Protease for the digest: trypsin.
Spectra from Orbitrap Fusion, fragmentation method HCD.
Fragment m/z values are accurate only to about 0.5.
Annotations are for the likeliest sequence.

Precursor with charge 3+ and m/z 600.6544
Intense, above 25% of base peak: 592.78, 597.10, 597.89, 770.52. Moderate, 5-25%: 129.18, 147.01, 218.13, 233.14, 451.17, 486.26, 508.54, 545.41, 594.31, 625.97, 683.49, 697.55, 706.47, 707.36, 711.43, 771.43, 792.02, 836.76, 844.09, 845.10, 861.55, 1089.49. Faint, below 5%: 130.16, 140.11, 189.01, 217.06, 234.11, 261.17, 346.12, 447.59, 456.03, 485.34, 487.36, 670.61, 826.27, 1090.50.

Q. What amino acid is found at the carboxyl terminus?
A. That is lysine (K).

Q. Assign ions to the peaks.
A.
- y1-H2O, 129.18
- y1, 147.01
- y2, 218.13
- a2, 233.14
- b2, 261.17
- y3, 346.12
- y10(2+), 545.41
- a6, 683.49
- y13-H2O(2+), 697.55
- y13(2+), 706.47
- b6, 711.43
- y14(2+), 770.52
- b14(2+), 792.02
- y15(2+), 844.09
- y8, 861.55
- y10, 1089.49
- y10+i, 1090.50

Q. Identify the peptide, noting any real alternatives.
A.
1. IFKANHPMDAEVTKAK (prob. 0.99)

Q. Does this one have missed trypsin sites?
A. Missed after K3 and K14; count 2.

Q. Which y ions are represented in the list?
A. y1, y2, y3, y8, y10, y13, y14 and y15.

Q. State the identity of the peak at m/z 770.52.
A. At m/z 770.52 the ion is y14(2+), which denotes the last 14 residues (KANHPMDAEVTKAK), charge 2+.